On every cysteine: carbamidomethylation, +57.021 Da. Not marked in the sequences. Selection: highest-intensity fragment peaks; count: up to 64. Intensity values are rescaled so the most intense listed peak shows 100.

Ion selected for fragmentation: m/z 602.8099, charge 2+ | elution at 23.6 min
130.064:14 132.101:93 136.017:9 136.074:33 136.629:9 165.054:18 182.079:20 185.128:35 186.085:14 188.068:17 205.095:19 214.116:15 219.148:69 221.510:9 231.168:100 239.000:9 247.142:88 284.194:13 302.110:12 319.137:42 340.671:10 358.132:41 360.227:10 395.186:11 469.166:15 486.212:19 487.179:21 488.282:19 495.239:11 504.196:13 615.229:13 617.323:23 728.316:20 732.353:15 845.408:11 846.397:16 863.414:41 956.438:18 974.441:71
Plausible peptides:
1. VFLGAEDGGQVL (confidence 0.99)
Chemical formula: C54H85N13O18
Calculated mass: 1203.6136 Da
Matched intensity: 57%
Backbone bonds with an ion: 8 of 11
From protein: Alpha-2-macroglobulin (A2M, Q7SIH1)
Position in protein: 928-939
Organism: Bos taurus
Peak assignments:
130.064 14 n/a
132.101 93 y(1)
136.017 9 n/a
136.074 33 n/a
136.629 9 n/a
165.054 18 n/a
182.079 20 n/a
185.128 35 n/a
186.085 14 int. GQ
188.068 17 n/a
205.095 19 n/a
214.116 15 n/a
219.148 69 a(2)
221.510 9 n/a
231.168 100 y(2)
239.000 9 n/a
247.142 88 b(2)
284.194 13 n/a
302.110 12 n/a
319.137 42 n/a
340.671 10 n/a
358.132 41 int. DGGQ
360.227 10 b(3)
395.186 11 n/a
469.166 15 n/a
486.212 19 n/a
487.179 21 n/a
488.282 19 b(5)
495.239 11 n/a
504.196 13 n/a
615.229 13 n/a
617.323 23 b(6)
728.316 20 n/a
732.353 15 b(7)
845.408 11 y(9)
846.397 16 b(9)
863.414 41 n/a
956.438 18 b(10)-H2O
974.441 71 b(10)

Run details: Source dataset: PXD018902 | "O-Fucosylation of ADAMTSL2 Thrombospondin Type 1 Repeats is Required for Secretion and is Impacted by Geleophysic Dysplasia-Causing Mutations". The sample under study is from Mus musculus. Sample details: strain: HEK293T (expression host); material: purified recombinant ADAMTSL2-Myc-6xHis protein. Proteolysis: chymotrypsin. The fragmentation method was HCD, and the measurements were made on Q Exactive.